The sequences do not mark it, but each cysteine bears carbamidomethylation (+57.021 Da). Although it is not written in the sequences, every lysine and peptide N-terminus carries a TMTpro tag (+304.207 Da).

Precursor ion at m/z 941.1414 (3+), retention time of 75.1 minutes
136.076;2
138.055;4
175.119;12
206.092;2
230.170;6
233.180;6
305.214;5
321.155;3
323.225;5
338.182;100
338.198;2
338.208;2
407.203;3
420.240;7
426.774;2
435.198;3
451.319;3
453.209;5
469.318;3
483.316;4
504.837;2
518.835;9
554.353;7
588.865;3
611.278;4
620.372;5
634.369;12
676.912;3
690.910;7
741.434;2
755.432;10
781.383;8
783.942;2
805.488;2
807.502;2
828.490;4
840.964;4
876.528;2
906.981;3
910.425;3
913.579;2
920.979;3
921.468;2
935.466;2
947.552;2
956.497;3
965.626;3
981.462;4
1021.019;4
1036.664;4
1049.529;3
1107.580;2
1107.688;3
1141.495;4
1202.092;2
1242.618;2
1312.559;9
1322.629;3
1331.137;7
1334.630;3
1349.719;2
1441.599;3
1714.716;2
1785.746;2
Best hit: DKLAACLEGNCAEGLGTN(deam)YR, firm
Elemental formula: C106[13C]14H195N29[15N]4O40S2
Calculated monoisotopic mass: 2820.4032 Da
Precursor mass error: -0.3 ppm
Backbone bonds with an ion: 18 of 19
From protein: Prothrombin (F2, P00734)
Taxon: Homo sapiens
Order taken from the database: G16-T17
Peak identities: 136.076 [immonium Y], 175.119 [y1], 305.214 [whole tag], 321.155 [y2-NH3], 338.182 [y2], 420.240 [b1], 426.774 [b2²⁺], 435.198 [y3-H2O], 453.209 [y3], 483.316 [b3²⁺], 518.835 [b4²⁺], 554.353 [b5²⁺], 611.278 [y5], 634.369 [b6²⁺], 690.910 [b7²⁺], 755.432 [b8²⁺], 781.383 [y7], 783.942 [b9²⁺], 840.964 [b10²⁺], 910.425 [y8], 920.979 [b11²⁺], 935.466 [parent-NH3³⁺], 956.497 [b12²⁺], 965.626 [b3], 981.462 [y9], 1021.019 [b13²⁺], 1036.664 [b4], 1049.529 [b14²⁺], 1141.495 [y10], 1242.618 [b18²⁺], 1312.559 [y12], 1441.599 [y13], 1714.716 [y15], 1785.746 [y16]

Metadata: The sample material stems from Homo sapiens. enzyme=trypsin. Data were collected with HCD fragmentation on Orbitrap Exploris 480.